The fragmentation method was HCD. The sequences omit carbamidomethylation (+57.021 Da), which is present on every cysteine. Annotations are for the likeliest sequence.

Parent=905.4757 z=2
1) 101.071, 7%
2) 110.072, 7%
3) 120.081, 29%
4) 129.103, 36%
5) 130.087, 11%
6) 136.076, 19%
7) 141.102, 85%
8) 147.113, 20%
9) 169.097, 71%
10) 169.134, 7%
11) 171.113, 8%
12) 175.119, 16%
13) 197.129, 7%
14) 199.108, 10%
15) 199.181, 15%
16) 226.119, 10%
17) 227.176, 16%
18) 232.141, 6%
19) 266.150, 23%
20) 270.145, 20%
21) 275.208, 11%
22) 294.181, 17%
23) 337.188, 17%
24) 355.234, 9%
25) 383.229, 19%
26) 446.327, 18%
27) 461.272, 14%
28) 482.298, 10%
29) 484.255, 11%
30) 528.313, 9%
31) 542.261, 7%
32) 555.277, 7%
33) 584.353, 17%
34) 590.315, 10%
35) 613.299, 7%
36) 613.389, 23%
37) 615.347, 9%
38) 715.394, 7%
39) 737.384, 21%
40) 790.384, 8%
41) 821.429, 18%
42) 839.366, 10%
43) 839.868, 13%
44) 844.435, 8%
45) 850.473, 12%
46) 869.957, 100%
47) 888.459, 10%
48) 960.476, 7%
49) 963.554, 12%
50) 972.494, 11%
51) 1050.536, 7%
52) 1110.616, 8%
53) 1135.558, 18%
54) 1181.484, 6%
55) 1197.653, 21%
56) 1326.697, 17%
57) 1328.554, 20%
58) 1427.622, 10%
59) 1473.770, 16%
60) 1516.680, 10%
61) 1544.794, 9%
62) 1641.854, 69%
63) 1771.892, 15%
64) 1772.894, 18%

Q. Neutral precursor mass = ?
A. 1808.937 Da = 2 × (m/z − 1.00728).

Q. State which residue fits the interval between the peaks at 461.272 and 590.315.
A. The residue mass of glutamate (E) is 129.043, which matches the gap of 129.043.

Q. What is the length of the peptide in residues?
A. The peptide is 16 residues long.

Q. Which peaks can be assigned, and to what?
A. 147.113 [y1], 275.208 [y2], 461.272 [y4], 590.315 [y5], 737.384 [y6], 850.473 [y7], 963.554 [y8], 1110.616 [y9], 1197.653 [y10], 1326.697 [y11], 1473.770 [y12], 1544.794 [y13], 1641.854 [y14], 821.429 [y14²⁺], 869.957 [y15²⁺], 169.097 [b2], 266.150 [b3], 337.188 [b4], 484.255 [b5], 613.299 [b6], 960.476 [b9], 129.103 [y1-H2O], 130.087 [y1-NH3], 141.102 [a2], 542.261 [internal-PPAFE], 120.081 [Imm-F]

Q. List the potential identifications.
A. APPAFESFLLFEGEKK 99%
Likely also present: LLFSDVYQEMPAQLR/2 at m/z 905.46, with 175.119 [y1], 227.176 [b2], 584.353 [y5], 715.394 [y6], 844.435 [y7], 972.494 [y8], 1135.558 [y9]